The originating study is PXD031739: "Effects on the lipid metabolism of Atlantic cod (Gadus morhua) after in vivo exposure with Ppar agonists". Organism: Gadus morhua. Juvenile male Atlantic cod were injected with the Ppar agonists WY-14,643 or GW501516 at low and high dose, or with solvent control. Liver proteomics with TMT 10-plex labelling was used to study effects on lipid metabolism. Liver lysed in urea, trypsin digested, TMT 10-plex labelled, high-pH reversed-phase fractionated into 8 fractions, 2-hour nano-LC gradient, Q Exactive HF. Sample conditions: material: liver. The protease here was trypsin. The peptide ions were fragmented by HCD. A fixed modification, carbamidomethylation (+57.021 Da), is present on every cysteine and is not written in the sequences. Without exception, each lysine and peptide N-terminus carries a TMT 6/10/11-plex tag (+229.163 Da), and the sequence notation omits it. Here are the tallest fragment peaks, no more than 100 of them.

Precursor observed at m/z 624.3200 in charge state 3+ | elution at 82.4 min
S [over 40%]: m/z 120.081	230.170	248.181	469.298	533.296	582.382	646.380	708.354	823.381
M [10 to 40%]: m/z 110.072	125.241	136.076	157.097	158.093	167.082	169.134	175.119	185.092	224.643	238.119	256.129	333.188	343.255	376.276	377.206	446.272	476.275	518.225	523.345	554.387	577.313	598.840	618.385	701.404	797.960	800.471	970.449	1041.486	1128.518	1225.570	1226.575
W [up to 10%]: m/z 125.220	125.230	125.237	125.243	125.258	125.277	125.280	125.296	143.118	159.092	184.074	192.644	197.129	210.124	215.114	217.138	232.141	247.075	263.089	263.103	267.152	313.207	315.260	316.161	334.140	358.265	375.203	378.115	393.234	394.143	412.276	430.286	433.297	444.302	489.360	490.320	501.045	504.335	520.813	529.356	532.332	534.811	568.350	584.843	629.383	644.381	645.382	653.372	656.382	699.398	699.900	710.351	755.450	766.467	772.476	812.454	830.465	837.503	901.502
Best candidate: M(+15.99)VGIPSAFDMMLTGR
Probability correct: 0.99
Competing matches: none
Modified residues: oxidation on M1 | Chemical formula: C78[13C]4H136N19[15N]O23S3 | Precursor mass error: +1.5 ppm | Intensity explained: 58% | Bonds covered: 14 of 14 | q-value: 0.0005 | Taxon: Gadus morhua | Neutral mass: 1869.938 Da | Order not fixed by the main ion series: none
Fragment assignments:
m/z 646.380: b4
m/z 533.296: b3
m/z 120.081: F immonium
m/z 230.170: intact tag
m/z 469.298: b3-CH4SO
m/z 708.354: y6
m/z 582.382: b4-CH4SO
m/z 823.381: y7
m/z 618.385: a4
m/z 577.313: y5
m/z 446.272: y4
m/z 175.119: y1
m/z 238.119: int. PSA-H2O
m/z 970.449: y8
m/z 377.206: b1
m/z 333.188: y3
m/z 518.225: int. PSAFD
m/z 1128.518: y10
m/z 476.275: b2
m/z 1041.486: y9
m/z 256.129: int. PSA
m/z 1226.575: y11 isotope
m/z 158.093: y1-NH3
m/z 1225.570: y11
m/z 232.141: y2
m/z 316.161: y3-NH3
m/z 412.276: b2-CH4SO
m/z 901.502: b7
m/z 812.454: b6-H2O
m/z 830.465: b6
m/z 378.115: int. DMM
m/z 766.467: b6-CH4SO
m/z 394.143: int. FDM
m/z 837.503: b7-CH4SO
m/z 334.140: int. AFD
m/z 215.114: y2-NH3